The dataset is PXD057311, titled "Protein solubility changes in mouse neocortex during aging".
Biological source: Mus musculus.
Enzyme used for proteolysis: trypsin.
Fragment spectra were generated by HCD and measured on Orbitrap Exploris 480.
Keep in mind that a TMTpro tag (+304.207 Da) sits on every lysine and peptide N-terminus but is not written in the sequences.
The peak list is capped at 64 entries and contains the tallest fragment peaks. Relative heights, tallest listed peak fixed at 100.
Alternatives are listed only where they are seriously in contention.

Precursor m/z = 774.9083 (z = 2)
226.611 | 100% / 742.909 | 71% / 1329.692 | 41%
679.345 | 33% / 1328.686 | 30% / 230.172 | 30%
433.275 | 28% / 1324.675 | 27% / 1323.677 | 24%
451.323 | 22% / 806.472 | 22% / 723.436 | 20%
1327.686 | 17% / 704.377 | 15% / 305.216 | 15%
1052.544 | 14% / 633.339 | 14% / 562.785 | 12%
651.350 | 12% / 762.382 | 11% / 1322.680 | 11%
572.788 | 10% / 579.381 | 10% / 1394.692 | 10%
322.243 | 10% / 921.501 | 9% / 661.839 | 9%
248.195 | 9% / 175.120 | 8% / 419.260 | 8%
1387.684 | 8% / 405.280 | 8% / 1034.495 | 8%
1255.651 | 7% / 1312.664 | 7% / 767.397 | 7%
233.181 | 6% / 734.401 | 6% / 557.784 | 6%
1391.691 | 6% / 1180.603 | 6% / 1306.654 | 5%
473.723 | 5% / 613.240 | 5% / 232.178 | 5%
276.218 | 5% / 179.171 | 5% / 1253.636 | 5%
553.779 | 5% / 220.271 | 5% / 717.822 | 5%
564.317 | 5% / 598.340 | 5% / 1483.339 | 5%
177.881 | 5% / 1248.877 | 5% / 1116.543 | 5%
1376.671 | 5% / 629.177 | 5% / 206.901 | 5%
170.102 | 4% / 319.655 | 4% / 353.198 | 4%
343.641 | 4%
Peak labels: 305.216 [cleaved tag]; 405.280 [a_1]; 433.275 [b_1]; 451.323 [y_1]; 564.317 [b_2]; 579.381 [y_2]; 651.350 [a_3]; 679.345 [b_3]; 723.436 [y_4]; 742.909 [precursor-CH4SO(2+)]; 762.382 [b_4-CH4SO]; 806.472 [y_5-CH4SO]; 921.501 [y_6-CH4SO]; 1034.495 [b_7-CH4SO]; 1052.544 [y_7-CH4SO]; 1116.543 [y_7]
Candidate: QMDM[Oxidation]GSQK
How sure: confident
Competing matches: none found
Formula: C51[13C]14H111N13[15N]4O21S2; Calculated mass: 1547.7933 Da; Explained intensity: 35%; Protein match: Centriole, cilia and spindle-associated protein (Ccsap, Q8QZT2); Observed mass: 1547.802 Da